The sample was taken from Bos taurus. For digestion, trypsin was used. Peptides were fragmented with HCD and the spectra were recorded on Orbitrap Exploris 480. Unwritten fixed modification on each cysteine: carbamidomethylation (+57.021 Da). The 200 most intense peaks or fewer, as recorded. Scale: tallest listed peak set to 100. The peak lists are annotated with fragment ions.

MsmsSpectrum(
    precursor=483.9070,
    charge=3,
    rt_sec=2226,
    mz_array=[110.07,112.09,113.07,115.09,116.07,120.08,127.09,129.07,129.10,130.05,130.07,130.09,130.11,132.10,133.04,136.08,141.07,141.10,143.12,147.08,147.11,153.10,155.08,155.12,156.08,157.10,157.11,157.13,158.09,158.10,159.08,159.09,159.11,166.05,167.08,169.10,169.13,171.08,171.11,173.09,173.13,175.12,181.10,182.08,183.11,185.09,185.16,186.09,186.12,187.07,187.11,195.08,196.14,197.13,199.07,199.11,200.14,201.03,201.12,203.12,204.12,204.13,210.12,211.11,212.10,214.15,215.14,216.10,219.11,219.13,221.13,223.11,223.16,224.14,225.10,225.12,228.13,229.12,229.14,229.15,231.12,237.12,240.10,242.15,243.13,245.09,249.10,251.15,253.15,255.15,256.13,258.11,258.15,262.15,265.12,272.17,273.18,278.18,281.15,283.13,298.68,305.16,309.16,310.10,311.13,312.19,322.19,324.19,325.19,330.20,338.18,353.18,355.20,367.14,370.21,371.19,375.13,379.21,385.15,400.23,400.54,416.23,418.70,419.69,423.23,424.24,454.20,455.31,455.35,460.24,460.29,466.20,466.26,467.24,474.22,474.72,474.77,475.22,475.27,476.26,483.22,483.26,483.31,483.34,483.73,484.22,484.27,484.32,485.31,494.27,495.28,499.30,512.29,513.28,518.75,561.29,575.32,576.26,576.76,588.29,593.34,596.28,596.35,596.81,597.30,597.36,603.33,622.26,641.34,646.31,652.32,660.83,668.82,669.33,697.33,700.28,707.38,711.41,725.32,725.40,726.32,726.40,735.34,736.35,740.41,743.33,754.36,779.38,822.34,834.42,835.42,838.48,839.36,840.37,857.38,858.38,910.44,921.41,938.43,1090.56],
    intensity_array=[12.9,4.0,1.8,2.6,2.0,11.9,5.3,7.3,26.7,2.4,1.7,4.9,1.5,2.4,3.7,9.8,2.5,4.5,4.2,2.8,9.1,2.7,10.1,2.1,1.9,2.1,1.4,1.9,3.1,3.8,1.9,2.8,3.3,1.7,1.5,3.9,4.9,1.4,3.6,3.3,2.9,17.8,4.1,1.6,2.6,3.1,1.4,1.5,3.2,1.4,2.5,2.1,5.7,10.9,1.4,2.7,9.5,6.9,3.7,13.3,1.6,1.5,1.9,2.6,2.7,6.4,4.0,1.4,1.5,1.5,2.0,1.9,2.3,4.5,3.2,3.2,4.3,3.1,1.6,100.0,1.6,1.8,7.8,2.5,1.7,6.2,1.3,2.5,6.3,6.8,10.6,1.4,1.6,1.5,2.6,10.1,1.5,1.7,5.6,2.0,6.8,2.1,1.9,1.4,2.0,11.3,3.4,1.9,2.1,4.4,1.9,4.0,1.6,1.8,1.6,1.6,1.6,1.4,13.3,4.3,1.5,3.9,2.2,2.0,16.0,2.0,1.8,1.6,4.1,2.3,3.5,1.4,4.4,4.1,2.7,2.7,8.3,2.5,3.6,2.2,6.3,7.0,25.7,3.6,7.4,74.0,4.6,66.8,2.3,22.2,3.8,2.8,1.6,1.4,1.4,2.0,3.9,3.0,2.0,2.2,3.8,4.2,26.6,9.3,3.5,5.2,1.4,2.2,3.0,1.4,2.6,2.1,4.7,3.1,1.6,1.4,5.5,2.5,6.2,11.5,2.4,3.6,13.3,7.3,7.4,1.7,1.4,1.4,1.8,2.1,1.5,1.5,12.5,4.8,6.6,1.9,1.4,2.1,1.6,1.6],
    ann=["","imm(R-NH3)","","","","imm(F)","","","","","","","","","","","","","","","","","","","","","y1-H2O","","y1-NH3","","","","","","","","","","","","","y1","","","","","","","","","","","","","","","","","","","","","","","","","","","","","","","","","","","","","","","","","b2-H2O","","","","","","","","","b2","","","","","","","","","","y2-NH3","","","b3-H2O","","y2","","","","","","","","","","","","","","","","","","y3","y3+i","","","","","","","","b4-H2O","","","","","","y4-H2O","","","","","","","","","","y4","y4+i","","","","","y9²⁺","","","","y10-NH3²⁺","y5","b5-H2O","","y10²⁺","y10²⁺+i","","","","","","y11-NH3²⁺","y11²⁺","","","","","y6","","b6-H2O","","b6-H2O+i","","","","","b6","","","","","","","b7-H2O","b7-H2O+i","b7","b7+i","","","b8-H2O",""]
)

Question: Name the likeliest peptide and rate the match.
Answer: EQAREENVATFR, 99%